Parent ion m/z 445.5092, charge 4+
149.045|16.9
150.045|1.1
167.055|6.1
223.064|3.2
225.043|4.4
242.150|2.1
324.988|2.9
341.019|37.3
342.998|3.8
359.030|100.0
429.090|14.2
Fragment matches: no ion series assigned
Ranked matches:
- (-17.03)-QLRVRFATHAAALSVR | tentative, 60%
- something else | tentative, 40%

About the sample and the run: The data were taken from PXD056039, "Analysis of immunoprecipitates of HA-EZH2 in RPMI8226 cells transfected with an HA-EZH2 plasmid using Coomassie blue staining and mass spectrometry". The sample originates from Homo sapiens. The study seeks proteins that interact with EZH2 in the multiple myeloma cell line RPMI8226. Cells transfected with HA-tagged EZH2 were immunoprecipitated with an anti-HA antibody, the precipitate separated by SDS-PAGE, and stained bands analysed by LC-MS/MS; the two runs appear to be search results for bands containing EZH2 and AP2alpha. Conditions of this sample: strain: RPMI8226; material: myeloma cell line immunoprecipitate; genotype: transfected with HA-EZH2 plasmid; treatment: anti-HA immunoprecipitation (bait HA-EZH2); extract: anti-HA immunoprecipitate, SDS-PAGE gel band, trypsin digest. The digest was prepared with trypsin. Instrument: LTQ Orbitrap (fragmentation by HCD).